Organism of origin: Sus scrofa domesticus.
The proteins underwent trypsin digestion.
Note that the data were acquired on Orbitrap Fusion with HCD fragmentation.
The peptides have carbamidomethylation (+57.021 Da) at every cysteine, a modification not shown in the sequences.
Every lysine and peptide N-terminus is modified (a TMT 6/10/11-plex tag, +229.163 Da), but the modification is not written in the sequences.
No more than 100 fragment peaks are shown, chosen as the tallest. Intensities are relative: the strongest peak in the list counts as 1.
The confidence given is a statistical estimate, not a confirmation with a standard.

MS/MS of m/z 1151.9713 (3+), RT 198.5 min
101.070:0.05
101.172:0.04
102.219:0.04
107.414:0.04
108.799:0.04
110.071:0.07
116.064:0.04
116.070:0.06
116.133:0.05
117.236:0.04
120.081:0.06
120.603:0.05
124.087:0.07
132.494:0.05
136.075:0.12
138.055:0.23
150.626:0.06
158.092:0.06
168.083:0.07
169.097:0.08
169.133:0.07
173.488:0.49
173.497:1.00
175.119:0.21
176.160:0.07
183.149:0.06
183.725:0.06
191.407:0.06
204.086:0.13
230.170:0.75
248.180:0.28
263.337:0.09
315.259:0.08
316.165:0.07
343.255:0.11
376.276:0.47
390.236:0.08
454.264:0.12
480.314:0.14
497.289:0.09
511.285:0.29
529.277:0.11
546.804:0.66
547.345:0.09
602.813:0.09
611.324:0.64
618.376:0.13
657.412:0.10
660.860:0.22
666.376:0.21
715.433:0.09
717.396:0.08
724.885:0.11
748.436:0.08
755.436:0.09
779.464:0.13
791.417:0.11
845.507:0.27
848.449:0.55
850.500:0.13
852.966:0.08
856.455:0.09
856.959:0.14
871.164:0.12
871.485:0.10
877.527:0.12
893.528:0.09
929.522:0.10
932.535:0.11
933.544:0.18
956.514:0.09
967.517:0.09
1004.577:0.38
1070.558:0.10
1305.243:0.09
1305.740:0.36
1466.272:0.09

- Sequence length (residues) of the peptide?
  30 amino acid residues.

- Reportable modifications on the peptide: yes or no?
  No, nothing to report.

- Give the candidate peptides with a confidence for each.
  #1 HIADLAGNAEVILPVPAFNVINGGSHAGNK (near certain)

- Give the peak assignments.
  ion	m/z
Imm-H	110.071
Imm-F	120.081
cleaved tag	230.170
internal-PAF	316.165
y1	376.276
b5^2+	390.236
b7^2+	454.264
b2	480.314
b8^2+	511.285
internal-PAFNV	529.277
b9^2+	546.804
y3	547.345
b10-NH3^2+	602.813
b10^2+	611.324
y4	618.376
b11^2+	660.860
b4	666.376
b12^2+	717.396
y5	755.436
b5	779.464
b6	850.500
y15^2+	856.455
y15^2+ iso1	856.959
y8	956.514
y9	1070.558

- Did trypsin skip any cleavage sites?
  Missed sites: 0.

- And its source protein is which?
  phosphopyruvate hydratase (ENO1, A0A0B8RSY9), residues 133 to 162.

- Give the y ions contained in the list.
  y1, y3, y4, y5, y8, y9 and y15.